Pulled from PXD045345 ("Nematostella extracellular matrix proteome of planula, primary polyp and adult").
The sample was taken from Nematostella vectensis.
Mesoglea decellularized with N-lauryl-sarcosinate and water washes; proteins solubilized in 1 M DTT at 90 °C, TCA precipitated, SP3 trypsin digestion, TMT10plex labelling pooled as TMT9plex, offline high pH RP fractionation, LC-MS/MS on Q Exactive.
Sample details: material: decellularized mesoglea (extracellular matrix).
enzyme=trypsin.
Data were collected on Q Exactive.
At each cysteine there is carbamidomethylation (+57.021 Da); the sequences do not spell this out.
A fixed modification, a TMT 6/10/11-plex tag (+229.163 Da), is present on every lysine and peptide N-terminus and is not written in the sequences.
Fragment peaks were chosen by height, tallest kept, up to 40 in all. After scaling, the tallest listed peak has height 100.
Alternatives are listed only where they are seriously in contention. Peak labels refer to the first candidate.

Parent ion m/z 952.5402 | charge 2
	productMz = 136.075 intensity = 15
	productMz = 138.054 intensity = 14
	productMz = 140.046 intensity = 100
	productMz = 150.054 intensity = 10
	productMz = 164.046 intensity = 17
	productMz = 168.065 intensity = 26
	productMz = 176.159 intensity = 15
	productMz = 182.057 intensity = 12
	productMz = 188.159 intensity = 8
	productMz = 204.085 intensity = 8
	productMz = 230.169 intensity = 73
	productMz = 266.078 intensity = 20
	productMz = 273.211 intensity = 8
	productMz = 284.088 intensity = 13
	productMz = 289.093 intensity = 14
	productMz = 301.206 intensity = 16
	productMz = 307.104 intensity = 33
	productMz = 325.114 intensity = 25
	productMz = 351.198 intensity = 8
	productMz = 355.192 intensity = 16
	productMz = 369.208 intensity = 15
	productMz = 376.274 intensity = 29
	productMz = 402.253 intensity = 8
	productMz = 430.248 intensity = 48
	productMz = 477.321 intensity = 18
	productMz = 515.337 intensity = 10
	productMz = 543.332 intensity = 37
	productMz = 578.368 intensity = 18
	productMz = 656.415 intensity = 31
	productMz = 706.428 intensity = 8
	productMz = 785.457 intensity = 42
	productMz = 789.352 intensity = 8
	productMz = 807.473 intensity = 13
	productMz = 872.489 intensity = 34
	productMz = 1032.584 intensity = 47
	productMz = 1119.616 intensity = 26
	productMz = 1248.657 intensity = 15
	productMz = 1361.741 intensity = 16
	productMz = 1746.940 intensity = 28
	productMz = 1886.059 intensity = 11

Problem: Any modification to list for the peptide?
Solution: No, none.

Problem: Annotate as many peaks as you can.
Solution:
mz,ion
376.27,y1+ +K
477.32,y2+ +T
578.37,y3+ +T
706.43,y4+ +Q
807.47,y5+ +T
1032.58,y7+ +PQ
1119.62,y8+ +S
1248.66,y9+ +E
1361.74,y10+ +L
301.21,b1+ +A
430.25,b2+ +E
543.33,b3+ +I
656.42,b4+ +L
785.46,b5+ +E
872.49,b6+ +S
273.21,a1+
402.25,a2+
515.34,a3+
230.17,intact tag

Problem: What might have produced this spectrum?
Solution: AEILESPQTQTTK
Match probability: 99%
Other contenders: -

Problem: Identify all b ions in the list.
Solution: b1, b2, b3, b4, b5 and b6.

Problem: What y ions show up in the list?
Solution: y1, y2, y3, y4, y5, y7, y8, y9 and y10.

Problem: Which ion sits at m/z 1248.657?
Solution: The peak at m/z 1248.657 belongs to y9+, i.e. the last 9 residues (ESPQTQTTK), charge 1+.